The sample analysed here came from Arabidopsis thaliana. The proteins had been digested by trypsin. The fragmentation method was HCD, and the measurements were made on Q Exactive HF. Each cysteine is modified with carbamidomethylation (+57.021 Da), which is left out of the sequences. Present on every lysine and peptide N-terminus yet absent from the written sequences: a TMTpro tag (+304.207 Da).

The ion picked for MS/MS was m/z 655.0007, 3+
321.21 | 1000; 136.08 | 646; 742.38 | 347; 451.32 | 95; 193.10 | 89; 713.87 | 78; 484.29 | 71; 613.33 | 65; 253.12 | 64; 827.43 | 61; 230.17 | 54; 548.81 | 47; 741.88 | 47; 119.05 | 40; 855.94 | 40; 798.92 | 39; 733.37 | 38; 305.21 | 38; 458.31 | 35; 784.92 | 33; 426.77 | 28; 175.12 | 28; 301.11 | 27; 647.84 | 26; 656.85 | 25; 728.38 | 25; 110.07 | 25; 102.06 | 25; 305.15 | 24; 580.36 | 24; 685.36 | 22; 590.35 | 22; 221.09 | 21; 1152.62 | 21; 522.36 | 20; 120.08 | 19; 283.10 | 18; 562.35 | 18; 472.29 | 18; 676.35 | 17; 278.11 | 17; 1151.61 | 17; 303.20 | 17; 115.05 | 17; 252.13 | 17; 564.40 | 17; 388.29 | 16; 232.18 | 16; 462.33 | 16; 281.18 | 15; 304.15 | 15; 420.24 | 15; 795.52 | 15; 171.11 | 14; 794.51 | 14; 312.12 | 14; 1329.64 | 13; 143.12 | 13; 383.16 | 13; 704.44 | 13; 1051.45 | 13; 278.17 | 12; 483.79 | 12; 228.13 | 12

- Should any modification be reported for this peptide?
  No, nothing to report.

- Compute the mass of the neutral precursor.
  1961.980 Da, calculated as (m/z − 1.00728) × 3.

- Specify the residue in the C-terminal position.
  Alanine, written A.

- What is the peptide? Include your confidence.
  KDDEESGGGLGGYA [0.99]

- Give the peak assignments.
  - 102.06: immonium E
- 115.05: GG internal
- 136.08: immonium Y
- 143.12: GL-CO internal
- 171.11: GL internal
- 193.10: GY-CO internal
- 221.09: GY internal
- 228.13: GGL internal
- 253.12: y2
- 278.11: GGY internal
- 305.21: whole tag
- 426.77: b2²⁺
- 484.29: b3²⁺
- 548.81: b4²⁺
- 613.33: b5²⁺
- 647.84: b6-H2O²⁺
- 656.85: b6²⁺
- 676.35: b7-H2O²⁺
- 685.36: b7²⁺
- 713.87: b8²⁺
- 733.37: b9-H2O²⁺
- 742.38: b9²⁺
- 798.92: b10²⁺
- 827.43: b11²⁺
- 855.94: b12²⁺

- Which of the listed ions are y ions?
  y2.

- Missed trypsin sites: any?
  It contains 1, located after K1.